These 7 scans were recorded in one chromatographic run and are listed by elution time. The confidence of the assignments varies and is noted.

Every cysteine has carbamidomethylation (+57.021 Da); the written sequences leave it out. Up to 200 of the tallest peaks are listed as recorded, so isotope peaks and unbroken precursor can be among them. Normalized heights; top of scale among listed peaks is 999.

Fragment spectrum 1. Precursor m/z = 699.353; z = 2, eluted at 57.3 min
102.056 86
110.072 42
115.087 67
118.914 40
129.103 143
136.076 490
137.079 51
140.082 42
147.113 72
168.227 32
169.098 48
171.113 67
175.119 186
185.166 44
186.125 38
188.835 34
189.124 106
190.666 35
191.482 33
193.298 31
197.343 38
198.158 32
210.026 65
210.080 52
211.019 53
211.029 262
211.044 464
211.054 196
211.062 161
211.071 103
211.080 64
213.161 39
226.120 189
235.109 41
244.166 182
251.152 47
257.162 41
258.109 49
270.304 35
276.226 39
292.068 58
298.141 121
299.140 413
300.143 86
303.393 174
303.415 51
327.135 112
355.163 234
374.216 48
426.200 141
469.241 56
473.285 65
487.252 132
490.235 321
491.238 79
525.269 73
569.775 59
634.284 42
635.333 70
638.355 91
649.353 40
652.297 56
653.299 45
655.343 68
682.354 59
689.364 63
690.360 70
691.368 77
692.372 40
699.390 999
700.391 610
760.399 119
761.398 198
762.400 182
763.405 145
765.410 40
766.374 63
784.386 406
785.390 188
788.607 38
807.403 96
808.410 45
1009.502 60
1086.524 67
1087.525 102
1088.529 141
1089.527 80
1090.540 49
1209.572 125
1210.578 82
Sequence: KQTEPAEPQEAVA
Conf.: 90%
Ions assigned: y2 (189.124); b2 (257.162); b4 (487.252); b6 (655.343); b7 (784.386); b9 (1009.502); b10++ (569.775); b11 (1209.572); y2-H2O (171.113); b4-H2O (469.241); b7-H2O (766.374); immonium E (102.056); b7 M+1 (785.390); b11 M+1 (1210.578)

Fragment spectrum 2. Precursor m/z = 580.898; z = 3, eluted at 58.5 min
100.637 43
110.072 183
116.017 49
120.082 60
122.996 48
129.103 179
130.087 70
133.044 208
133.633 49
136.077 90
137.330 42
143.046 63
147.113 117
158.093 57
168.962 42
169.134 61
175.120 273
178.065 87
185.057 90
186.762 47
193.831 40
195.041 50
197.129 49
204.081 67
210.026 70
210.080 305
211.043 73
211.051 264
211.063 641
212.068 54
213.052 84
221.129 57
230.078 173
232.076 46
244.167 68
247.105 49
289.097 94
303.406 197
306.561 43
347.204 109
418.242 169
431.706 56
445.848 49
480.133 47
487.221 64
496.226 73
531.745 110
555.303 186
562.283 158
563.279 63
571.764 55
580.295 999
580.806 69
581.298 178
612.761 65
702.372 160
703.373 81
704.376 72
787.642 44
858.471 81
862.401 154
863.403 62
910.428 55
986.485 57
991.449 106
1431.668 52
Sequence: DNCQCAECFHAATR with an M+1 precursor
Conf.: 99%
Ions assigned: y1 (175.120); y3 (347.204); y4 (418.242); y5 (555.303); y6 (702.372); y7 (862.401); y7++ (431.706); y8 (991.449); y8++ (496.226); y9++ (531.745); b2 (230.078); y1-NH3 (158.093); y8-H2O++ (487.221); b2-NH3 (213.052); immonium H (110.072); immonium F (120.082); immonium C(cam) (133.044); y6 M+1 (703.373); y6 M+2 (704.376); y7 M+1 (863.403)

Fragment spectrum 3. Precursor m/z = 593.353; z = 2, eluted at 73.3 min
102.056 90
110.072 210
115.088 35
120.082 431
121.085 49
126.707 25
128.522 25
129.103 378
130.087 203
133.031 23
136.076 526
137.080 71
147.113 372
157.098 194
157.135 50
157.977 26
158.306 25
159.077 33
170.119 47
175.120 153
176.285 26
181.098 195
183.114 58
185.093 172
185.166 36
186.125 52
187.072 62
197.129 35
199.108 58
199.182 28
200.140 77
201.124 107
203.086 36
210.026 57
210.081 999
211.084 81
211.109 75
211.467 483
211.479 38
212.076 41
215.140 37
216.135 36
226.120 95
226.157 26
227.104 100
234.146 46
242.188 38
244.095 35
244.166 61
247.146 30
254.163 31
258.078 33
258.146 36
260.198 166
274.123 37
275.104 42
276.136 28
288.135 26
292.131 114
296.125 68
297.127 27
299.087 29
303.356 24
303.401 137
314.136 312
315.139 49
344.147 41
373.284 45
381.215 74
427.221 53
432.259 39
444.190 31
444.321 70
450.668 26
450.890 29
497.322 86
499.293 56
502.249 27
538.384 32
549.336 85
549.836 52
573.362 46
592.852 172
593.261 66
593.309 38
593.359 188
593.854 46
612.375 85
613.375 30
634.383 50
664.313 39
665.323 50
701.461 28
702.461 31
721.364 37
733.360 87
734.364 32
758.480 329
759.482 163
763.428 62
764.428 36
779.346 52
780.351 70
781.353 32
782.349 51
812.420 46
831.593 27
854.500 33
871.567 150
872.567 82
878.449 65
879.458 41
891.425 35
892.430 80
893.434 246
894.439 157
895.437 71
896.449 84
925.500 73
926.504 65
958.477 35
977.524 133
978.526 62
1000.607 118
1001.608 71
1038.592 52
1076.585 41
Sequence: SPEIGKEAILK with an M+1 precursor
Conf.: 99%
Ions assigned: y1 (147.113); y2 (260.198); y3 (373.284); y4 (444.321); y5 (573.362); y6 (701.461); y7 (758.480); y8 (871.567); y9 (1000.607); y10++ (549.336); b2 (185.093); b3 (314.136); b4 (427.221); b8 (812.420); b9 (925.500); b10 (1038.592); y1-H2O (129.103); y1-NH3 (130.087); y2-H2O (242.188); b3-H2O (296.125); a2 (157.098); precursor++ (592.852); immonium E (102.056); b3-H2O M+1 (297.127); b3 M+1 (315.139); y10++ M+1 (549.836); precursor++ M+1 (593.359); y6 M+1 (702.461); y7 M+1 (759.482); y8 M+1 (872.567); b9 M+1 (926.504); y9 M+1 (1001.608)

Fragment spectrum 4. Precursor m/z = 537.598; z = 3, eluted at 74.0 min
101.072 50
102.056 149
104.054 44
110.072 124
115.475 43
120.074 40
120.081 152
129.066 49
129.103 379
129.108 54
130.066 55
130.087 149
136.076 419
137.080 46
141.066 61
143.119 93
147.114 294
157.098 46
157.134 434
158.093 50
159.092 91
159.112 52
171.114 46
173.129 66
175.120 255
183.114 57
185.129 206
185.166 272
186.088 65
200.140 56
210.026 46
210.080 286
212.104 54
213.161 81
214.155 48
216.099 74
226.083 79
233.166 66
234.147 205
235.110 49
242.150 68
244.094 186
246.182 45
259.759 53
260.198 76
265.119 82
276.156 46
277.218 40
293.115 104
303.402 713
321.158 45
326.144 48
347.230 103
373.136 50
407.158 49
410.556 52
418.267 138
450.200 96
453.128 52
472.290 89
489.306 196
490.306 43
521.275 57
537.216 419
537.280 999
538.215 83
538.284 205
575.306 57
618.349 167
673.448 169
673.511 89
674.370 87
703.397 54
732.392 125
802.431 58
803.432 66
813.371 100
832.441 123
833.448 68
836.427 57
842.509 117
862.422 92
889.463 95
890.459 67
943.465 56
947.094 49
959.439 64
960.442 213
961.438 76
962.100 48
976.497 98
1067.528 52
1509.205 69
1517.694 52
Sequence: ALYENESANEAALSK with an M+1 precursor
Conf.: 98%
Ions assigned: y1 (147.114); y2 (234.147); y3 (347.230); y4 (418.267); y5 (489.306); y6 (618.349); y7 (732.392); y8 (803.432); b2 (185.129); y1-H2O (129.103); y1-NH3 (130.087); a2 (157.134); ENE internal (373.136); YEN internal (407.158); immonium E (102.056); immonium Y (136.076); immonium Y M+1 (137.080); y5 M+1 (490.306)

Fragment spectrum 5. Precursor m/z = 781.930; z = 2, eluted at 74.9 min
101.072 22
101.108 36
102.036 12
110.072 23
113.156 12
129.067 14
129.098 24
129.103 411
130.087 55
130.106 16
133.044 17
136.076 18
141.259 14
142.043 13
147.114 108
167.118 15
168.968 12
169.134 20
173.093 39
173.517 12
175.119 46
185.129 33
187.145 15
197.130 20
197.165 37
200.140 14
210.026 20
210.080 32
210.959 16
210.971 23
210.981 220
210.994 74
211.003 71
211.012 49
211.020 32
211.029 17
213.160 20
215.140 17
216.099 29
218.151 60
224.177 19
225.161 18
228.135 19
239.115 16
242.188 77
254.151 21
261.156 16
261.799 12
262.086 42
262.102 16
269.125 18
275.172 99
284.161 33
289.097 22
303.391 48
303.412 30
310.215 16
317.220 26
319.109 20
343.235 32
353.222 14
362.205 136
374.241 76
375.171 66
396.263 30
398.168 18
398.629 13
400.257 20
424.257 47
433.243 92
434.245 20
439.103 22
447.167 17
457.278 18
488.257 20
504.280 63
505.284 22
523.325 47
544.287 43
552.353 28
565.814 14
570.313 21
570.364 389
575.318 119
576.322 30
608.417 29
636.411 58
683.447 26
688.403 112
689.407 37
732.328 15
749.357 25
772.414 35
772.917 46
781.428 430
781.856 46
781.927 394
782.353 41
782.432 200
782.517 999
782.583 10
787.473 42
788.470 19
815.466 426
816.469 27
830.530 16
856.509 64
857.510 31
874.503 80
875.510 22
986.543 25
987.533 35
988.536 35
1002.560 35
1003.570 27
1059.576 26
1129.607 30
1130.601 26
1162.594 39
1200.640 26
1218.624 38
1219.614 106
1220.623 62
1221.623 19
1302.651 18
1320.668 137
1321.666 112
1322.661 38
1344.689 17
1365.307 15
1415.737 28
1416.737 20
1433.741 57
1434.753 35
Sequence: KLTGCQSVIAAASGAK with an M+1 precursor
Conf.: 99%
Ions assigned: y1 (147.114); y2 (218.151); y3 (275.172); y4 (362.205); y5 (433.243); y6 (504.280); y7 (575.318); y8 (688.403); y9 (787.473); y10 (874.503); y11 (1002.560); y12 (1162.594); y13 (1219.614); y14 (1320.668); y15 (1433.741); b2 (242.188); b3 (343.235); b4 (400.257); b9 (987.533); b11 (1129.607); b12 (1200.640); b14 (1344.689); b15 (1415.737); y1-H2O (129.103); y1-NH3 (130.087); y2-H2O (200.140); y14-H2O (1302.651); b2-H2O (224.177); b2-NH3 (225.161); a1 (101.108); precursor-H2O++ (772.414); precursor-NH3++ (772.917); precursor++ (781.428); ASG internal (216.099); TGC internal (319.109); TGCQ internal (447.167); immonium Q (101.072); immonium C(cam) (133.044); y1-H2O M+1 (130.106); y5 M+1 (434.245); y6 M+1 (505.284); y7 M+1 (576.322); y8 M+1 (689.407); precursor++ M+1 (781.927); precursor++ M+2 (782.432); y9 M+1 (788.470); y10 M+1 (875.510); b9 M+1 (988.536); y11 M+1 (1003.570); b11 M+1 (1130.601); y13 M+1 (1220.623); y13 M+2 (1221.623); y14 M+1 (1321.666); y14 M+2 (1322.661); b15 M+1 (1416.737); y15 M+1 (1434.753)

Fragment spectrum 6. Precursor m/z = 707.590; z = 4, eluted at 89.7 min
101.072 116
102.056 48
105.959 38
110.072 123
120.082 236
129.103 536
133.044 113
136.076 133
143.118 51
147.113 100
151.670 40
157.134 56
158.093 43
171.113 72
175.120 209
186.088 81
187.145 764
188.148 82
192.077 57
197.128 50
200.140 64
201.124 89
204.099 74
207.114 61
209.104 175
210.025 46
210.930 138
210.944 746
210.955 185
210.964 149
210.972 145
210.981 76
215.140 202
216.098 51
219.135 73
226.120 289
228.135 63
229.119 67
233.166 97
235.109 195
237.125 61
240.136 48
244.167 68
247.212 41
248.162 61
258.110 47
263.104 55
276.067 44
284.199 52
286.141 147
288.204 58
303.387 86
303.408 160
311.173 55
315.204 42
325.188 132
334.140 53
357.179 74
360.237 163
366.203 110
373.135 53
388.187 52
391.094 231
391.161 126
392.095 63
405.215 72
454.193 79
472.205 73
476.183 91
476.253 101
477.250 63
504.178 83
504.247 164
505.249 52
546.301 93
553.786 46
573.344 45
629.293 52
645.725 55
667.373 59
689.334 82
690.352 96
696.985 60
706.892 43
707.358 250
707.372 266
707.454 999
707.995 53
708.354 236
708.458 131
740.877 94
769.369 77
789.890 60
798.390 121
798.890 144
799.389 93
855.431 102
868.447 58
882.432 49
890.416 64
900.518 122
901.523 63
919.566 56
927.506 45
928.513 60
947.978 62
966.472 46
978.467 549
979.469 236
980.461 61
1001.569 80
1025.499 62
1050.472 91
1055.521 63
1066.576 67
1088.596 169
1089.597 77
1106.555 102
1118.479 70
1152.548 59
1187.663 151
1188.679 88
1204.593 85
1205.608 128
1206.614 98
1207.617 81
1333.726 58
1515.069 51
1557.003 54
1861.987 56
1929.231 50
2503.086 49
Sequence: TICDDINTNALDTSSVKPGYDADGKR with an M+1 precursor
Conf.: 80%
Runners-up: TICDDINTN[+0.9840]ALDTSSVKPGYDADGKR, probability 5%
Ions assigned for the first candidate: y1 (175.120); y3 (360.237); y5 (546.301); y9 (978.467); y10 (1106.555); y10++ (553.786); y13++ (690.352); y14++ (740.877); y15++ (798.390); b2 (215.140); b10 (1118.479); y1-NH3 (158.093); b2-H2O (197.128); a2 (187.145); SVK internal (315.204); CDD internal (391.094); ICDD internal (504.178); immonium C(cam) (133.044); immonium Y (136.076); a2 M+1 (188.148); CDD internal M+1 (392.095); y15++ M+1 (798.890); y15++ M+2 (799.389); y9 M+1 (979.469)

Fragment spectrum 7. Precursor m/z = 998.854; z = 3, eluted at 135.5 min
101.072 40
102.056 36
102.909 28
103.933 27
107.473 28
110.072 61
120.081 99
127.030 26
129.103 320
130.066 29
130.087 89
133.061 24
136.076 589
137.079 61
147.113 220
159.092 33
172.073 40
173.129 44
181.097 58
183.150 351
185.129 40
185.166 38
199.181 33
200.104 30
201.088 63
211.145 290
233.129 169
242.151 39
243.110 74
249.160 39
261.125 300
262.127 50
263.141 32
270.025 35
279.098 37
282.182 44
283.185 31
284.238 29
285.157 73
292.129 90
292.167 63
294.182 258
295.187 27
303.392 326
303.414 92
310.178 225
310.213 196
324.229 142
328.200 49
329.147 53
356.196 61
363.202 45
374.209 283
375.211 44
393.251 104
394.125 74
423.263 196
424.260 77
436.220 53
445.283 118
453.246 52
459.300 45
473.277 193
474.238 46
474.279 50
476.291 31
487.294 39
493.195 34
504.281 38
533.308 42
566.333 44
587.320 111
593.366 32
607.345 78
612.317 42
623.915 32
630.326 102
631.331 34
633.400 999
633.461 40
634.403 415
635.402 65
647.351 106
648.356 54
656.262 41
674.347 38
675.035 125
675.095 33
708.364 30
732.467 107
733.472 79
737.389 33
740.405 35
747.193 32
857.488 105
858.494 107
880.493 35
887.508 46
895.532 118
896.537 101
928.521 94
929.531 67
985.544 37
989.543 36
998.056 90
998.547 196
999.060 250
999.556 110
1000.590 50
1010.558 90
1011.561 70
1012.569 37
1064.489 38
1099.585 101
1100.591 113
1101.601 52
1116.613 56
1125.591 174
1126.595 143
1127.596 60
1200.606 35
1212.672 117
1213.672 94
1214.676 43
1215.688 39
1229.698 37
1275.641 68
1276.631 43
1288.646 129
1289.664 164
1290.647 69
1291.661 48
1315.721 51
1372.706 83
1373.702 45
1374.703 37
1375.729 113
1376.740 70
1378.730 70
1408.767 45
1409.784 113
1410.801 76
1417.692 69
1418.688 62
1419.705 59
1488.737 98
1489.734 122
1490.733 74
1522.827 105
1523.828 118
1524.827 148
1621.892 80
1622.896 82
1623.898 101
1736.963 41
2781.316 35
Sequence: KYALGNPIAGNLYQAEYDDYVPILYK with an M+3 precursor
Conf.: 98%
Ions assigned: y1 (147.113); y2 (310.178); y3 (423.263); y5 (633.400); y6 (732.467); y7 (895.532); y8 (1010.558); y9 (1125.591); y10 (1288.646); y11 (1417.692); y12 (1488.737); b2 (292.167); b3 (363.202); b4 (476.291); b5 (533.308); b6 (647.351); b8 (857.488); b9 (928.521); b10 (985.544); b11 (1099.585); b12 (1212.672); b13 (1375.729); y1-H2O (129.103); y1-NH3 (130.087); b6-NH3 (630.326); ALG internal (242.151); AGN internal (243.110); PIA internal (282.182); LGN internal (285.157); VPI internal (310.213); PIL internal (324.229); QAE internal (329.147); ALGN internal (356.196); YDD internal (394.125); PIAGN internal (453.246); YVPI internal (473.277); PILY internal (487.294); DDYV internal (493.195); PIAGNL internal (566.333); immonium Q (101.072); immonium E (102.056); immonium Y (136.076); immonium Y M+1 (137.079); YVPI internal M+1 (474.279); b6-NH3 M+1 (631.331); y5 M+1 (634.403); y5 M+2 (635.402); b6 M+1 (648.356); y6 M+1 (733.472); b8 M+1 (858.494); y7 M+1 (896.537); b9 M+1 (929.531); y8 M+1 (1011.561); y8 M+2 (1012.569); b11 M+1 (1100.591); b11 M+2 (1101.601); y9 M+1 (1126.595); y9 M+2 (1127.596); b12 M+1 (1213.672); b12 M+2 (1214.676); b12 M+3 (1215.688); b13 M+1 (1376.740); y11 M+1 (1418.688); y12 M+1 (1489.734); y12 M+2 (1490.733)

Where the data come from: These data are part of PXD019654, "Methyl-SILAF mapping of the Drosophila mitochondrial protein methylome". The sample was taken from Drosophila melanogaster. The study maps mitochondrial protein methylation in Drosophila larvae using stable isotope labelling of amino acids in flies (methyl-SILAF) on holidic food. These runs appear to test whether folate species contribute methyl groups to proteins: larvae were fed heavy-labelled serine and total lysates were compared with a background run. Proteolysis: trypsin. Precursor fragmentation: HCD.